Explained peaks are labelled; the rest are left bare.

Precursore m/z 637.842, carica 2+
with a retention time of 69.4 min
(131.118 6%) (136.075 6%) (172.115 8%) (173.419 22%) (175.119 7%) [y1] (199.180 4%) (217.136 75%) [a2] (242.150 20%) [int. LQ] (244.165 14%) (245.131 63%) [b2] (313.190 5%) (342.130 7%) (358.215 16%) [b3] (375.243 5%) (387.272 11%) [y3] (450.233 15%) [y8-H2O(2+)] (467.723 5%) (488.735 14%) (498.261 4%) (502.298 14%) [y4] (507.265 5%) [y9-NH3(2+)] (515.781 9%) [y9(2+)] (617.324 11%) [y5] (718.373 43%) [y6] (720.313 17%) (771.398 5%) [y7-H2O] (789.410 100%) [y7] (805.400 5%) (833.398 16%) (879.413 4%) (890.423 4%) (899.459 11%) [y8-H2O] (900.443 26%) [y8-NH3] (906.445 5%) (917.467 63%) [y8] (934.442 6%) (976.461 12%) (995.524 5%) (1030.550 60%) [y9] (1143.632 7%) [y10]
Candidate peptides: {"MLLQATDDVLR": "99%"}
Mods: none; Bonds covered: 9 of 10; Taxon: Homo sapiens; Precursor neutral mass: 1273.669 Da

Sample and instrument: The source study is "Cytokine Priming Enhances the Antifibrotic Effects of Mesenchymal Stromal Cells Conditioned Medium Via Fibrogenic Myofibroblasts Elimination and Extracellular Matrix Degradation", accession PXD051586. The specimen is from Homo sapiens. Sample details: strain: adipose-derived mesenchymal stromal cells; material: conditioned medium; treatment: none (resting); extract: proteins retained on 3 kDa filter. enzyme=trypsin. MS/MS acquired on Orbitrap Fusion.